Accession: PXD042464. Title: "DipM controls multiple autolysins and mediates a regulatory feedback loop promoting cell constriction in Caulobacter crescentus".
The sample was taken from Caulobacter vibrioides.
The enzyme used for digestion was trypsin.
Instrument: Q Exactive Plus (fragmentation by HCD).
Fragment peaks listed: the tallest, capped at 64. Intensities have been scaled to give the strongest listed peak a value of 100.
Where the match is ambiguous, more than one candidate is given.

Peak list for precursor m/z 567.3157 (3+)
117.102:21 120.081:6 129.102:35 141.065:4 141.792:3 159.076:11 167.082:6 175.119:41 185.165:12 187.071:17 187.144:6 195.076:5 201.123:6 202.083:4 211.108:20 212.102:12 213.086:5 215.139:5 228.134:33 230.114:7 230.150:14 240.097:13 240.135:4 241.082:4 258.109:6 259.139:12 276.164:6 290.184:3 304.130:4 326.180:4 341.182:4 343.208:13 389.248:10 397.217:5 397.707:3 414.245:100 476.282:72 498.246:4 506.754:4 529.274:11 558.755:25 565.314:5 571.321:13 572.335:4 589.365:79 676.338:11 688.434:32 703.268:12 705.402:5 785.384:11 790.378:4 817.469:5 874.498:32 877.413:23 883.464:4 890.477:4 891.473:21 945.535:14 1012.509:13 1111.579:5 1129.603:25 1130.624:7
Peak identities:
175.119: y1
276.164: y2
389.248: y3
476.282: y4
589.365: y5
688.434: y6
817.469: y7
874.498: y8
945.535: y9
1129.603: y11
565.314: y11++
228.134: b2
571.321: b5
883.464: b9
1012.509: b10
506.754: b10++
1111.579: b11
259.139: y2-NH3
572.335: y5-NH3
211.108: b2-NH3
326.180: b6-NH3++
498.246: b10-NH3++
141.065: int. SA-H2O
159.076: int. SA
187.071: int. GE
187.144: int. LT-CO
201.123: int. IS
212.102: int. NP
215.139: int. LT
230.114: int. QT
230.150: int. TK
Peptide matches:
  VQTKNPSAGEVISLTR: 99%
Formula: C72H126N22O25 | Mass error: -0.7 ppm | Intensity explained: 57% | Organism: Caulobacter vibrioides | Order taken from the database: V1-Q2, T3-N5, P6-S7
Further peaks fit a co-eluting peptide: QESNFDPAAR/2 at m/z 567.76, with b2 258.109, y4 414.245, y5 529.274, y6 676.338, y7 790.378, y8 877.413